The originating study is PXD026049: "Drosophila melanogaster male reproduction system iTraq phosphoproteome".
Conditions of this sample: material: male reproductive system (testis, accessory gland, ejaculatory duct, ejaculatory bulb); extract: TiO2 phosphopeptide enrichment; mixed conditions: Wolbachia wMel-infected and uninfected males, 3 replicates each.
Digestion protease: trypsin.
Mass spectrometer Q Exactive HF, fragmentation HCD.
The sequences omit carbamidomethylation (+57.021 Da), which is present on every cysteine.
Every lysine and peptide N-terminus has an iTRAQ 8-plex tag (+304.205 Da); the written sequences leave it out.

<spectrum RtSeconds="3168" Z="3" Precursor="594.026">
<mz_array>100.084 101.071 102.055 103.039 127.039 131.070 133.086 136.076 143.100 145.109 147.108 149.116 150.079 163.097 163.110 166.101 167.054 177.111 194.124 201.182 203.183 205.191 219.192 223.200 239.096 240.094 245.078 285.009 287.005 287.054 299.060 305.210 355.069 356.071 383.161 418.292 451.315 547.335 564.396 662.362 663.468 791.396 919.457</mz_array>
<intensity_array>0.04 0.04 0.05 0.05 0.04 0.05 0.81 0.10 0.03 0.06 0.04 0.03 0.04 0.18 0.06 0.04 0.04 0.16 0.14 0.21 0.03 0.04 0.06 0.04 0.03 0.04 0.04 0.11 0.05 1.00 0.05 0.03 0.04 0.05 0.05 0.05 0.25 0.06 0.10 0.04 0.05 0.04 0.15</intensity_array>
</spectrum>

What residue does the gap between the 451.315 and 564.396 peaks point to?
With a residue mass of 113.084, leucine or isoleucine (L/I) matches the gap of 113.081.

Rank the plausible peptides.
{"LEDEQVVVLK": "99%"}

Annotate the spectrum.
451.32  y1
564.40  y2
663.47  y3
418.29  b1
547.34  b2
662.36  b3
791.40  b4
919.46  b5
101.07  immonium Q
102.06  immonium E
305.21  intact tag

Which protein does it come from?
Myosin heavy chain, muscle (Mhc, P05661), residues 1093 to 1102 (not unique: other genes encoding it, 2).

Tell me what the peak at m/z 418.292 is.
m/z 418.292 is b1: the first residue (L), charge 1+.

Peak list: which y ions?
y1, y2 and y3.

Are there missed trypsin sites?
Missed cleavages: none.